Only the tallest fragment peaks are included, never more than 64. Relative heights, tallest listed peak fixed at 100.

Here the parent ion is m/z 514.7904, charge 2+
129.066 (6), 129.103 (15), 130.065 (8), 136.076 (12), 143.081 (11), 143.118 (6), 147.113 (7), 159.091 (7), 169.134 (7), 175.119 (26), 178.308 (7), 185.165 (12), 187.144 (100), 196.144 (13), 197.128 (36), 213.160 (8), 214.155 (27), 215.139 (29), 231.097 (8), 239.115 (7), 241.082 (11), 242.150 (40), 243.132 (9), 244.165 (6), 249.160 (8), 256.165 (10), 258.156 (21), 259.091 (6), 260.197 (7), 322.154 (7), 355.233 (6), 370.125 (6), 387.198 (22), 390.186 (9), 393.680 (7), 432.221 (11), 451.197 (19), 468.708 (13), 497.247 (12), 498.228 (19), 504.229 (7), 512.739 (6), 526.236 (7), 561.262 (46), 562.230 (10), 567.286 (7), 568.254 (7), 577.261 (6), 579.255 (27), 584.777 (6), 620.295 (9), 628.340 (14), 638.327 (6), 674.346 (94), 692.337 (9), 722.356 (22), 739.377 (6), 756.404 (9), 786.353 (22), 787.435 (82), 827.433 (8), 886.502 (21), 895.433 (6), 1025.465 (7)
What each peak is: 175.119: y1 +R, 432.221: y3 +QE, 561.262: y4 +E, 674.346: y5 +L, 787.435: y6 +L, 886.502: y7 +V, 143.081: b2 +AA, 242.150: b3 +V, 355.233: b4 +L, 214.155: a3
Ranking: {"AAVLLEQER": "99%"}
Calculated mass: 1027.5662 Da | Mass error: +0.0 ppm | Share of listed intensity explained: 35% | Bonds covered: 6 of 8 | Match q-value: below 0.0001 | Order not shown by the fragments: Q7-E8

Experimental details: The peptides result from digestion with trypsin. Fragmentation was carried out by HCD, with Orbitrap Fusion Lumos as the instrument.